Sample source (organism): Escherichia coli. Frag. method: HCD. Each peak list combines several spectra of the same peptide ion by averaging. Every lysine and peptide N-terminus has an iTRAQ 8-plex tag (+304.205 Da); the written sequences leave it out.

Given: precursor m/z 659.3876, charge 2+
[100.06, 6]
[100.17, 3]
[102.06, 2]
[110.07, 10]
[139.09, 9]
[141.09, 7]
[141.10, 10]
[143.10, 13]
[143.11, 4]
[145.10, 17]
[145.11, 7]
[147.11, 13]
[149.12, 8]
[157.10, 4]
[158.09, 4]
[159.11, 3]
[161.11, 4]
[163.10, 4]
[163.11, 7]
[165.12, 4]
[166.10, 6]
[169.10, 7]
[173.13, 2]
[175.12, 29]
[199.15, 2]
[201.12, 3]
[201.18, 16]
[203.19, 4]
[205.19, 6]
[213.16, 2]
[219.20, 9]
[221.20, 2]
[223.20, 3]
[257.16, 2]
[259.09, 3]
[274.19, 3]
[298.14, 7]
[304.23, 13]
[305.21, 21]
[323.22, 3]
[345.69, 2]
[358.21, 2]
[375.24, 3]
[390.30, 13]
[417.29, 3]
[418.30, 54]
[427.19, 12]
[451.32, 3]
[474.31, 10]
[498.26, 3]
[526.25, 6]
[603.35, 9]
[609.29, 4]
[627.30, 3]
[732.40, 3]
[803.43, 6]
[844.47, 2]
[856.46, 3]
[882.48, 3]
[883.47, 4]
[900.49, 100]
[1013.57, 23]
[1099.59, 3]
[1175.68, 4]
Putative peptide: IPAEEVTVR
How sure: confident
Modifications: only the fixed ones | Elemental formula: C51[13C]7H100N15[15N]O18 | Monoisotopic mass: 1316.7607 Da | Bond coverage: 8 of 8 | Protein: Argininosuccinate synthase (argG, P0A6E4) | Species: Escherichia coli
Ions assigned: [(102.06, "immonium E"), (141.10, "int. PA-28"), (158.09, "y1-17"), (169.10, "int. PA"), (173.13, "int. VT-28"), (175.12, "y1"), (201.12, "int. VT"), (257.16, "y2-17"), (259.09, "int. EE"), (274.19, "y2"), (298.14, "int. PAE"), (305.21, "intact tag"), (358.21, "y3-17"), (375.24, "y3"), (390.30, "a1"), (418.30, "b1"), (427.19, "int. PAEE"), (474.31, "y4"), (526.25, "int. PAEEV"), (603.35, "y5"), (627.30, "int. PAEEVT"), (732.40, "y6"), (803.43, "y7"), (882.48, "y8-18"), (883.47, "y8-17"), (900.49, "y8")]